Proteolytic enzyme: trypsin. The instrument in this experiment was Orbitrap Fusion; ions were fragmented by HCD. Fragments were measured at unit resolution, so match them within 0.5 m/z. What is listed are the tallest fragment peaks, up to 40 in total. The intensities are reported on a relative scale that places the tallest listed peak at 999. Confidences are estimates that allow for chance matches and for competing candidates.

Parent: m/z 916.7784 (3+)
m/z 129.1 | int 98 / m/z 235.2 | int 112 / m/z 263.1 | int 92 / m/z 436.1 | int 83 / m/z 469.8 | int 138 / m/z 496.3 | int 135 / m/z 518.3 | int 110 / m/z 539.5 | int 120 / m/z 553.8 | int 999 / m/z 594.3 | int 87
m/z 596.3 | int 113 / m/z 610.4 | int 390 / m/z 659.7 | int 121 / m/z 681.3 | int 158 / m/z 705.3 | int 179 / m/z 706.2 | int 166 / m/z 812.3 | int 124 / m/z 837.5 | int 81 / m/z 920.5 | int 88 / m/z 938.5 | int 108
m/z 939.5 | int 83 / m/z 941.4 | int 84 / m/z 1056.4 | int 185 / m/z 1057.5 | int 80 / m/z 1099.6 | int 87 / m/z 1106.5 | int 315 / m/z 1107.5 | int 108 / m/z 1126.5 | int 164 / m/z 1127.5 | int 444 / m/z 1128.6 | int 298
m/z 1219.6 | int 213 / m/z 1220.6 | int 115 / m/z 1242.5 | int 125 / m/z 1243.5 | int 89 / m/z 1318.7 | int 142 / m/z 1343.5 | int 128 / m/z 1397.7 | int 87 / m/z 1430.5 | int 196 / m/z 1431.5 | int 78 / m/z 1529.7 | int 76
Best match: LTHRLTDTPAIVSTDADEMSTQM(ox)AK
Certainty: 98%
Molecular formula: C113H190N32O43S2 | Observed mass: 2747.313 Da | Residues the ladder does not order: L1-D7, T21-K25
Assignments: 594.3 is y5+; 681.3 is y6+; 812.3 is y7+; 941.4 is y8+; 1056.4 is y9+; 1127.5 is y10+; 1242.5 is y11+; 1343.5 is y12+; 1430.5 is y13+; 1529.7 is y14+; 837.5 is b7+; 938.5 is b8+; 469.8 is b8++; 518.3 is b9++; 1106.5 is b10+; 553.8 is b10++; 1219.6 is b11+; 610.4 is b11++; 1318.7 is b12+; 659.7 is b12++; 129.1 is y1-H2O+; 705.3 is b6-NH3+; 920.5 is b8-H2O+; 939.5 is b8+ isotope; 1057.5 is y9+ isotope; 1107.5 is b10+ isotope; 1220.6 is b11+ isotope; 1243.5 is y11+ isotope; 1431.5 is y13+ isotope